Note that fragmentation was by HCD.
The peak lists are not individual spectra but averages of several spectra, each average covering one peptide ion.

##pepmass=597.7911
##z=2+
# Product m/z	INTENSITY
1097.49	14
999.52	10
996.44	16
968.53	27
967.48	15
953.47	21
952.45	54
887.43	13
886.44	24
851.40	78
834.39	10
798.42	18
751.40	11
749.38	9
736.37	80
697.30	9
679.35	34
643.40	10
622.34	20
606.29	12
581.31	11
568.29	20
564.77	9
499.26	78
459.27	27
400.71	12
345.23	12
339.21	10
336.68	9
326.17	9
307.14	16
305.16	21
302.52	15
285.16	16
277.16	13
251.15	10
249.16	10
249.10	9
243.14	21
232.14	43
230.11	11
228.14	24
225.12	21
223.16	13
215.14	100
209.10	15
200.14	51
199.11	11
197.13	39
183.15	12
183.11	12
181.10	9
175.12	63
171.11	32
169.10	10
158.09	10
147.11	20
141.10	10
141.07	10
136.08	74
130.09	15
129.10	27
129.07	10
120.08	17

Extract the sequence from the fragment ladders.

For the precursor at m/z 597.7911 in charge state 2+, the neutral mass is 1193.568 Da.

y series, read from the C-terminus, beginning at water plus a proton (19.018):
y1 175.12: +156.10 = R
y2 232.14: +57.02 = G
y3 345.23: +113.09 = L/I
y4 459.27: +114.04 = N
y5 622.34: +163.07 = Y
y6 679.35: +57.01 = G
y7 736.37: +57.02 = G
y8 851.40: +115.03 = tentatively D
y9 952.45: +101.05 = T
Whole peptide (MH+) minus the last y ion: 242.12 = a gap that may be E + L/I, or K + N (this step gives no order)

Together the steps give <242.12>T<115.03>GGYNLGR, with each open stretch written as its mass. L = Leu or Ile.

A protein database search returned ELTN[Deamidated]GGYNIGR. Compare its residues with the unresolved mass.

The gap of 242.12 is EL, calculated 242.127.
The gap of 115.03 is N[Deamidated], calculated 115.027.
Total: 1193.568 Da calculated, 1193.568 Da from the precursor.

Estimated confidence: very strong
Annotated peaks: immonium Y = 136.08 | y_1-NH3 = 158.09 | int IG = 171.11 | y_1 = 175.12 | int NI-CO = 200.14 | a_2 = 215.14 | b_2-H2O = 225.12 | int NI = 228.14 | y_2 = 232.14 | b_2 = 243.14 | int NIG = 285.16 | b_3-H2O = 326.17 | y_3 = 345.23 | y_4 = 459.27 | y_5 = 622.34 | y_6 = 679.35 | y_7 = 736.37 | y_8-NH3 = 834.39 | y_8 = 851.40 | y_9 = 952.45 | y_9 iso1 = 953.47